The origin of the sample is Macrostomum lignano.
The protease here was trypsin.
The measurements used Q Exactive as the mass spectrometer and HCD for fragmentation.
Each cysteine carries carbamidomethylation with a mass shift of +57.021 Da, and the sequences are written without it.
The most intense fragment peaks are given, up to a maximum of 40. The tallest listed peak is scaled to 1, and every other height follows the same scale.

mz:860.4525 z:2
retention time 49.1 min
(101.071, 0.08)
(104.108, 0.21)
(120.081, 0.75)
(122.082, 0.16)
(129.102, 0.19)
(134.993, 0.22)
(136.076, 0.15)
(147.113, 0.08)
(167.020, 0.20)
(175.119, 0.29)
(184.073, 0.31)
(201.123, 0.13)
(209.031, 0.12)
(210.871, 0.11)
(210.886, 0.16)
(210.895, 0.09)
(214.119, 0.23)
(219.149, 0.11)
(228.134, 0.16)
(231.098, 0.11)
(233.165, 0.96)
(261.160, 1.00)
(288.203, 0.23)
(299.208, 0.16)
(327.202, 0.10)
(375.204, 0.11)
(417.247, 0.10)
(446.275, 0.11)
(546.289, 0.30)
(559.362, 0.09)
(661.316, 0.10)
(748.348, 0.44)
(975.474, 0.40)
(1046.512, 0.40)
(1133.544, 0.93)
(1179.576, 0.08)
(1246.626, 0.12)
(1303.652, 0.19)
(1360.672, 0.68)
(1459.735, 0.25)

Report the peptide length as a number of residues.
16 residues.

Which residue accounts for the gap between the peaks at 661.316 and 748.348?
For a gap of 87.032, the match is serine (S), with residue mass 87.032.

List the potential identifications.
LFVGGLSANISDEELR
Estimated confidence: 0.99

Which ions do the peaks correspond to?
261.160 (b(2)); 233.165 (a(2)); 1133.544 (y(10)); 120.081 (Imm-F); 1360.672 (y(13)); 748.348 (y(6)); 1046.512 (y(9)); 975.474 (y(8)); 546.289 (y(4)); 175.119 (y(1)); 1459.735 (y(14)); 288.203 (y(2)); 214.119 (VGG internal); 1303.652 (b(13)); 228.134 (NI internal); 201.123 (LS internal); 1246.626 (y(11)); 661.316 (y(5)); 417.247 (b(4)); 327.202 (VGGL internal)

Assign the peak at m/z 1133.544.
m/z 1133.544 corresponds to y(10), i.e. the last 10 residues (SANISDEELR), charge 1+.

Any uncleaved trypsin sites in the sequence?
Missed sites: 0.

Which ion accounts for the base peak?
The peak at m/z 261.160 comes from b(2), that is, the first 2 residues (LF), charge 1+.

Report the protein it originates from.
RRM domain-containing protein (BOX15_Mlig032518g1, A0A267DLK1), residues 17 to 32; the same sequence is also encoded elsewhere (other genes: 2).